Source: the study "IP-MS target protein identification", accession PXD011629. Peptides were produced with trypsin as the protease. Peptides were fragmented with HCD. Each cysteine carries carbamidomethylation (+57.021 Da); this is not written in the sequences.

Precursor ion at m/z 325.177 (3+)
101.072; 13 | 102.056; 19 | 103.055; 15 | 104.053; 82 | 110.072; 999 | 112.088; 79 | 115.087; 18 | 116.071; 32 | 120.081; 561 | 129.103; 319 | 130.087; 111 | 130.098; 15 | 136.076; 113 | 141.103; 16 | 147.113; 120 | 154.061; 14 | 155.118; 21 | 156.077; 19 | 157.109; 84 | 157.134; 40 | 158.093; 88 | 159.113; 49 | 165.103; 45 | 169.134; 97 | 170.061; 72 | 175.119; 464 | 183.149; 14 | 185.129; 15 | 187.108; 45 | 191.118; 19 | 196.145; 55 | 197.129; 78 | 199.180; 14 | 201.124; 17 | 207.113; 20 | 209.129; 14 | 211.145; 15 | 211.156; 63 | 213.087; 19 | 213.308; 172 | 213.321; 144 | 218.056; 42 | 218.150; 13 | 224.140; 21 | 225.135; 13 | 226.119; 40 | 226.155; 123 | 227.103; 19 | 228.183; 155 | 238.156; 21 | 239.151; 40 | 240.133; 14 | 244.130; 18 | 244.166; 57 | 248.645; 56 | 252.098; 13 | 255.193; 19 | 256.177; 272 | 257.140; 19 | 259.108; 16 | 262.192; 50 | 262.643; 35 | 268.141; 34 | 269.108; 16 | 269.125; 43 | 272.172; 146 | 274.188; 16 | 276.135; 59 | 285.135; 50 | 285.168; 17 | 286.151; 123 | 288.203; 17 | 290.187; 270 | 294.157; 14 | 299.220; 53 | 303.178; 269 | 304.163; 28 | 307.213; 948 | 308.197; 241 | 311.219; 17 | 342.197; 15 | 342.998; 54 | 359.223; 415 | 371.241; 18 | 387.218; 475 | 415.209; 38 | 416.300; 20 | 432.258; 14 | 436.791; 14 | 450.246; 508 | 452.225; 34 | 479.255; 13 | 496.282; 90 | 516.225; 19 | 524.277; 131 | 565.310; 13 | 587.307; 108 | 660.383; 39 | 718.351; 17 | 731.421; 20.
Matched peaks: 175.12 is y1, 303.18 is y2, 450.25 is y3, 587.31 is y4, 294.16 is y4++, 718.35 is y5, 256.18 is b2, 387.22 is b3, 524.28 is b4, 262.64 is b4++, 157.11 is y1-H2O, 158.09 is y1-NH3, 285.17 is y2-H2O, 286.15 is y2-NH3, 239.15 is b2-NH3, 228.18 is a2, 359.22 is a3, 496.28 is a4, 257.14 is internal HF-CO, 269.11 is internal MH, 276.14 is internal FQ, 285.14 is internal HF, 101.07 is immonium Q, 104.05 is immonium M, 110.07 is immonium H, 112.09 is immonium R-NH3, 120.08 is immonium F
Likeliest peptide: RVMHFQR
Confidence: high, 99%
Calculated mass: 972.5076 Da
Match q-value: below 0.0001
From protein: Large ribosomal subunit protein uL10m (MRPL10, Q7Z7H8)
Protein's organism: Homo sapiens
Neutral mass: 972.509 Da